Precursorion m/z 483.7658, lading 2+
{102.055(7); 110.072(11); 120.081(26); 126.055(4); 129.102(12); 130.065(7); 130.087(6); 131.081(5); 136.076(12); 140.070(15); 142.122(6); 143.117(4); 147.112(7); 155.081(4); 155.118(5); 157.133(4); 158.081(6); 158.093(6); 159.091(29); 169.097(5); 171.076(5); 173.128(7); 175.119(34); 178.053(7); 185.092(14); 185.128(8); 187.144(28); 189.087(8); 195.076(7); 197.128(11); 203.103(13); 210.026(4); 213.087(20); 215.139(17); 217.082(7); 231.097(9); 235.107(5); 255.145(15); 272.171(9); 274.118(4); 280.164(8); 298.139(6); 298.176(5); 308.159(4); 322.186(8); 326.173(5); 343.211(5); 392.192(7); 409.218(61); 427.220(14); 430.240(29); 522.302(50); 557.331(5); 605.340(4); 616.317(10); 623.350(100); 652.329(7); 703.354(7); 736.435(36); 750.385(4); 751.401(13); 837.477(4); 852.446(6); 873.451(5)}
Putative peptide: ETITLSFR
Confidence: 99%
Lower-ranked matches: none
Modified residues: none
Backbone bonds with an ion: 7 of 7
Precursor neutral mass: 965.517 Da
Fragment assignments: 102.06 -> a1; 120.08 -> immonium F; 158.09 -> y1-NH3; 175.12 -> y1; 187.14 -> internal-TI-CO; 197.13 -> internal-TI-H2O; 203.10 -> a2; 213.09 -> b2-H2O; 215.14 -> internal-TI; 231.10 -> b2; 235.11 -> internal-SF; 322.19 -> y2; 326.17 -> b3-H2O; 392.19 -> y3-NH3; 409.22 -> y3; 427.22 -> b4-H2O; 522.30 -> y4; 605.34 -> y5-H2O; 623.35 -> y5; 736.44 -> y6; 837.48 -> y7

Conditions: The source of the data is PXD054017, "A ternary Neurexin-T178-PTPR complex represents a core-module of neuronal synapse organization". Species in the dataset: Mus musculus and Rattus norvegicus. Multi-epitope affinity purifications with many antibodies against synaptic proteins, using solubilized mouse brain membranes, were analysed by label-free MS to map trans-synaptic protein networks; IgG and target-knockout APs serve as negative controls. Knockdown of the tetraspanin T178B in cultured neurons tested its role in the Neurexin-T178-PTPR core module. Digestion enzyme: trypsin.